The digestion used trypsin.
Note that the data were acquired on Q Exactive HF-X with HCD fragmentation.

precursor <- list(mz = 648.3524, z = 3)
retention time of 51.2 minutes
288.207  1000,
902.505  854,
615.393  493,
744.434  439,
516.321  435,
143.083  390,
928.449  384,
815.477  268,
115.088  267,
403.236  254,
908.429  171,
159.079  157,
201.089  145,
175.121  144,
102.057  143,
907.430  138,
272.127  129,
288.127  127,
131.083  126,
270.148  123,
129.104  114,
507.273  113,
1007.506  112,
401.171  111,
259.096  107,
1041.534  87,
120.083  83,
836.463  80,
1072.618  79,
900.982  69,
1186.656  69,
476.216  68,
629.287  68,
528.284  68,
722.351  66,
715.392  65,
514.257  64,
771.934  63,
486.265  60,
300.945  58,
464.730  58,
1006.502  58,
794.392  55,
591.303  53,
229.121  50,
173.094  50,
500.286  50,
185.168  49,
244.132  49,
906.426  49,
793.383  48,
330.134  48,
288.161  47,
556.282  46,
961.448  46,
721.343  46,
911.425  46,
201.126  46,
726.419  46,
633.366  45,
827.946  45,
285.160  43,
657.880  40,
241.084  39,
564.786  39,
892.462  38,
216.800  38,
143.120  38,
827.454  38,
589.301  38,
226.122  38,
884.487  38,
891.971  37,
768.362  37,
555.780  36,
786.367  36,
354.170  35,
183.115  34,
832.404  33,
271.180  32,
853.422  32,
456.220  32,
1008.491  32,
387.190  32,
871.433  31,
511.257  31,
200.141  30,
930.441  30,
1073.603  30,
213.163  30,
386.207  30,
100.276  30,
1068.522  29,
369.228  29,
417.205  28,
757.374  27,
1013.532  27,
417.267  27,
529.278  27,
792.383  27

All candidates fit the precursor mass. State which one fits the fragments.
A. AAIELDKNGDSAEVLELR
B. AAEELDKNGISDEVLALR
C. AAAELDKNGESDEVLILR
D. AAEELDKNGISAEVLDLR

D. b and y ions with a match: 5 for A, 22 for B, 5 for C and 26 for D.

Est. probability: 99%
Fragment annotation: Imm-E 102.06, a2 115.09, internal SA-CO 131.08, b2 143.08, internal SA 159.08, internal AE-CO 173.09, y1 175.12, internal IS-H2O 183.12, internal VL-CO 185.17, internal AE 201.09, internal IS 201.13, internal VL 213.16, internal LD 229.12, internal EE-H2O 241.08, a3 244.13, internal EE 259.10, y2-NH3 271.18, b3 272.13, internal NGI 285.16, y2 288.21, internal AEE 330.13, y3-NH3 386.21, internal SAEV 387.19, b4 401.17, y3 403.24, b9-NH3^2 456.22, b9^2 464.73, a5 486.27, b5 514.26, y4 516.32, b11-H2O^2 555.78, b11-H2O^2+i 556.28, b11^2 564.79, b12-H2O^2 591.30, y5 615.39, b6 629.29, y12^2 657.88, y13^2 715.39, y6-H2O 726.42, y6 744.43, b7 757.37, y14^2 771.93, y7 815.48, y15-H2O^2 827.45, y15-NH3^2 827.95, y15^2 836.46, b8-H2O 853.42, b8 871.43, y8-H2O 884.49, y16-H2O^2 891.97, y16-NH3^2 892.46, y16^2 900.98, y8 902.51, b9-NH3 911.43, b9 928.45, b10 1041.53, y10 1072.62, y11 1186.66